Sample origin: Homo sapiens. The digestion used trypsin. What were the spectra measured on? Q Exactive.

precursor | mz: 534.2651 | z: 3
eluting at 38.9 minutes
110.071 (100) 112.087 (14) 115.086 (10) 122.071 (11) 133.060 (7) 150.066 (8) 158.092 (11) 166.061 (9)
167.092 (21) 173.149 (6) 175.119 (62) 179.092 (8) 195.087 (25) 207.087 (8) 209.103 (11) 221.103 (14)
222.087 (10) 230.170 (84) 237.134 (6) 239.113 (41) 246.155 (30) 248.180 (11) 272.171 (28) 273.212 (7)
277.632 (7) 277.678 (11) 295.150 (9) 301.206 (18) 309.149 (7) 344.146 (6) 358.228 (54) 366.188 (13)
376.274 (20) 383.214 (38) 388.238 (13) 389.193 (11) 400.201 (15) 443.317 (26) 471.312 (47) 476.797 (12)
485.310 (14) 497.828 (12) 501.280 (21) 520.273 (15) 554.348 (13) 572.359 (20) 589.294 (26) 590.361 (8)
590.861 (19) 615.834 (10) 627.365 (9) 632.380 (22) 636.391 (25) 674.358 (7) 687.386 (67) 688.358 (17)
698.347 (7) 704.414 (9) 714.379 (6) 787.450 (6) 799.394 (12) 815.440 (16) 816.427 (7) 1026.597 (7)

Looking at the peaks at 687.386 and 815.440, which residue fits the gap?
The separation is 128.054, consistent with glutamine (Q) at residue mass 128.059.

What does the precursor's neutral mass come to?
Result 1599.773 Da; calc: (m/z − 1.00728) × 3.

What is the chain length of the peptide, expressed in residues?
Residues: 12.

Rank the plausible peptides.
1. [TMT6plex]-AGLTDQVS[Phospho]HHAR 99%

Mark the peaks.
imm. H = 110.071; imm. R-NH3 = 112.087; y1-NH3 = 158.092; y1 = 175.119; internal HA = 209.103; tag ion = 230.170; y2 = 246.155; a1 = 273.212; y5-H3PO4++ = 295.150; b1 = 301.206; b2 = 358.228; y3-NH3 = 366.188; y3 = 383.214; a3 = 443.317; b3 = 471.312; y4 = 520.273; b4-H2O = 554.348; b4 = 572.359; y5-H3PO4 = 589.294; b5 = 687.386; y6-H3PO4 = 688.358; a6 = 787.450; b6 = 815.440; y7-H3PO4 = 816.427

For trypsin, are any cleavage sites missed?
None were missed.

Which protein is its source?
Atlastin-2 (ATL2, Q8NHH9), residues 568 to 579.

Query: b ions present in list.
b1, b2, b3, b4, b5 and b6.